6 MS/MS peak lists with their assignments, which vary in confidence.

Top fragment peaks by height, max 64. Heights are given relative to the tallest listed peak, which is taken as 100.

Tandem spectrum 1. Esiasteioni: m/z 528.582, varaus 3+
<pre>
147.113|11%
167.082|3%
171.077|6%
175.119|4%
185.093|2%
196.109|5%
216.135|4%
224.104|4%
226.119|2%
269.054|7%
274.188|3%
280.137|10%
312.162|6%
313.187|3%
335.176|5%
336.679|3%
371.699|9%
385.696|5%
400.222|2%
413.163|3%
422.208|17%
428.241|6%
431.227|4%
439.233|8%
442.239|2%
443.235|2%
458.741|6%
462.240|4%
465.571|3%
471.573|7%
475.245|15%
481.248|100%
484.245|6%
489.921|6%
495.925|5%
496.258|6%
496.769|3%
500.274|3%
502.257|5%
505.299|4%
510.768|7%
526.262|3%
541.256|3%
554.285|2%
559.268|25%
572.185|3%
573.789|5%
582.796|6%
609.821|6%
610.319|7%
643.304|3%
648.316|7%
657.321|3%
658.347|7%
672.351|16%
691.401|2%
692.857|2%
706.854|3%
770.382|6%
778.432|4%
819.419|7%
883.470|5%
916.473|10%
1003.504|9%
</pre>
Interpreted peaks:
559.268 y5
422.208 y4
672.351 y6
147.113 y1
916.473 y8
280.137 y5 2+
1003.504 y9
439.233 y12 3+
658.347 y12 2+
610.319 y11 2+ M+1
269.054 b2
819.419 y7
458.741 y8 2+
171.077 b2-H3PO4
496.258 precursor-H3PO4 3+ M+1
609.821 y11 2+
495.925 precursor-H3PO4 3+
502.257 y9 2+
335.176 y3
336.679 y6 2+
541.256 y5-H2O
413.163 int(HSGM)
313.187 int(PSK)
400.222 int(PSKS)
692.857 y13-H3PO4 2+
Assignment: TS(+79.97)PSKSPFLHSGMK - 95%

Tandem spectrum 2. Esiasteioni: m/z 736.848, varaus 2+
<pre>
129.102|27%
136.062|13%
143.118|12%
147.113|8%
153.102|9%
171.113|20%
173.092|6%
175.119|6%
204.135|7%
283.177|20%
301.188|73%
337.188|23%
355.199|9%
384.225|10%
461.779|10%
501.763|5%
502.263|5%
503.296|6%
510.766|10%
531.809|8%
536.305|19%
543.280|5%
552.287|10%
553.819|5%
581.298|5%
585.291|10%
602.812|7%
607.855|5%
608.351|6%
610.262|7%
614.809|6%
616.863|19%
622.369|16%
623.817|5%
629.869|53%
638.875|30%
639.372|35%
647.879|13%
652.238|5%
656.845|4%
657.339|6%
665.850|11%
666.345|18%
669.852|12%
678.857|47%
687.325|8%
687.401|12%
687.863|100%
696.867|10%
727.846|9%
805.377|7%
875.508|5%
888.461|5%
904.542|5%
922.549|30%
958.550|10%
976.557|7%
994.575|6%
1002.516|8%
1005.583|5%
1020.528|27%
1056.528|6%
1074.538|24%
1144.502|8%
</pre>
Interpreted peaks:
687.863 precursor-H3PO4 2+
301.188 y3
922.549 y10-H3PO4
129.102 y1-H2O
1020.528 y10
1074.538 b11-H3PO4
283.177 y3-H2O
171.113 b2
143.118 a2
510.766 y10 2+
384.225 y4-H3PO4
461.779 y10-H3PO4 2+
552.287 y11-H3PO4 2+
153.102 b2-H2O
355.199 b4-H3PO4
727.846 precursor-H2O 2+
147.113 y1
1002.516 y10-H2O
610.262 y6
602.812 y12-H3PO4 2+
204.135 y2
614.809 b13-H3PO4 2+
502.263 y10-H2O 2+ M+1
501.763 y10-H2O 2+
Assignment: AVTT(+79.97)PGKKGAT(+79.97)PGK - 95%

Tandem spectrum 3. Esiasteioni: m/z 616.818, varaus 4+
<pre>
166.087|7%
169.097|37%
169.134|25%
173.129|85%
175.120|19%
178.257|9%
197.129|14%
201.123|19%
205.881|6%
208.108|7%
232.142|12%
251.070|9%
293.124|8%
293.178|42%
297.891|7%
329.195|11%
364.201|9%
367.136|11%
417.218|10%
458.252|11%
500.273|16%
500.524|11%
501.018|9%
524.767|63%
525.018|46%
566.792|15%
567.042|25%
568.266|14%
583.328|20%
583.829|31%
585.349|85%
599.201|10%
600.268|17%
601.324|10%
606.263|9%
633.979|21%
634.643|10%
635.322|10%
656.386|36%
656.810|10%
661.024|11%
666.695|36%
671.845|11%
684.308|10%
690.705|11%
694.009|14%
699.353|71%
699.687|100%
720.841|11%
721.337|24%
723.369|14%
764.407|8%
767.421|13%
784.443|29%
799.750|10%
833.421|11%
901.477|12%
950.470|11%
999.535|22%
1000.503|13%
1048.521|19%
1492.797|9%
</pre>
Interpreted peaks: nothing assigned
Assignment: unassigned

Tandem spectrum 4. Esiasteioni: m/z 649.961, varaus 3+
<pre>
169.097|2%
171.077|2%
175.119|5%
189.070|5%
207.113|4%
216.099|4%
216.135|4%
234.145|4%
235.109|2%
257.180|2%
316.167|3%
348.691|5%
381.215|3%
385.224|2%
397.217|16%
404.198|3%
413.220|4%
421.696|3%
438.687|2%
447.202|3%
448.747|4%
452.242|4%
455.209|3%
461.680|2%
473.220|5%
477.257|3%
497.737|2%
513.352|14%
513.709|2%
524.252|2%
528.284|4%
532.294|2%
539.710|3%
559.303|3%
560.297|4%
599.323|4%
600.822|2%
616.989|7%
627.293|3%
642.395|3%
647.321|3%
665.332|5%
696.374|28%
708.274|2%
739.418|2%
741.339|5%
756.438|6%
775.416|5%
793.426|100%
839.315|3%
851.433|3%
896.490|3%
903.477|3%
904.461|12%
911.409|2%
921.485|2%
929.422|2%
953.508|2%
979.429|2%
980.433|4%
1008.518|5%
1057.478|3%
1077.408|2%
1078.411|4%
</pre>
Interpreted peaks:
793.426 y7
696.374 y6
397.217 y7 2+
904.461 y8-NH3
189.070 b2
775.416 y7-H2O
1008.518 y9
473.220 b5-H3PO4
348.691 y6 2+
741.339 b8-H3PO4
234.145 y2
413.220 int(PPAF)
560.297 int(PPAFF)
528.284 y4
216.099 int(NT)
216.135 y2-H2O
207.113 int(FS-CO)
452.242 y8-H2O 2+
599.323 y5
903.477 y8-H2O
404.198 b4
381.215 y3
316.167 int(PAF)
647.321 int(PPAFFS)
839.315 b8
1057.478 b11-H3PO4
627.293 b7-H3PO4
421.696 b9-H3PO4 2+
235.109 int(FS)
921.485 y8
929.422 b10-H3PO4
169.097 int(PA)
461.680 b9-H2O 2+
Assignment: MGSKS(+79.97)PGNTSQPPAFFSK - 95%

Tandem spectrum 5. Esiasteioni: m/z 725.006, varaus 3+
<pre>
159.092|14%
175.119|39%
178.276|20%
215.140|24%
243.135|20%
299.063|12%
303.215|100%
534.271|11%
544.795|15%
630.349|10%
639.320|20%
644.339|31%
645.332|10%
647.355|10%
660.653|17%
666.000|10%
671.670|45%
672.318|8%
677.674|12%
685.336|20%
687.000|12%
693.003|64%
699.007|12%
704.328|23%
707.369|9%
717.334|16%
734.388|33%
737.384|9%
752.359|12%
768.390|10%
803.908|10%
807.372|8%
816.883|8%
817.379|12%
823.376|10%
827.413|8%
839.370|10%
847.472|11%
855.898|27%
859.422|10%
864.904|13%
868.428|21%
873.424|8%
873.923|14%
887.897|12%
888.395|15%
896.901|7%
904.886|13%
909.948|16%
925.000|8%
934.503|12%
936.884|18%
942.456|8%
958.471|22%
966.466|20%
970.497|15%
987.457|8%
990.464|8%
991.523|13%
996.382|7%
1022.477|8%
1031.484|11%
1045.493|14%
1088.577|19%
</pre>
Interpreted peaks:
734.388 y7
1088.577 y11
544.795 y11 2+
991.523 y10
934.503 y9
847.472 y8
534.271 y5
647.355 y6
630.349 b6
987.457 b9-H3PO4
Assignment: SKDSLVQS(+79.97)C(+57.02)PGSLSLC(+57.02)AGVK - 60%; else S(+79.97)KDSLVQSC(+57.02)PGSLSLC(+57.02)AGVK - 35%; else SKDS(+79.97)LVQSC(+57.02)PGSLSLC(+57.02)AGVK - 5%

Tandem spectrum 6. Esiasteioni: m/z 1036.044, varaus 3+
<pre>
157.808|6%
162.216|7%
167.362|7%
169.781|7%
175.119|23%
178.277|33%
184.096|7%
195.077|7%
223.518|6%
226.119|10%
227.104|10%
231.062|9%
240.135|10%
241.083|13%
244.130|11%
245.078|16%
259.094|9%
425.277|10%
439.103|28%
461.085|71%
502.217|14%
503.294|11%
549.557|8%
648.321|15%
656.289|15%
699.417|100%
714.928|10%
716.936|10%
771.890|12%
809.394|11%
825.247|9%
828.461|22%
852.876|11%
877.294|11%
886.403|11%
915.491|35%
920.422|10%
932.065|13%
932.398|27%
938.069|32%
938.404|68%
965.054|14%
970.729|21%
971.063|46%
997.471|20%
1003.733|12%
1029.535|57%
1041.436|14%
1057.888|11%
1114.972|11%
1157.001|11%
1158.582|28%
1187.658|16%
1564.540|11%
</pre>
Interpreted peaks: nothing assigned
Assignment: unidentified

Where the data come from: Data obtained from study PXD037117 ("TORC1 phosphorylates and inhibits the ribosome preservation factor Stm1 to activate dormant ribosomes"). The study covers Saccharomyces cerevisiae and Homo sapiens. Source instrument: Orbitrap Fusion Lumos.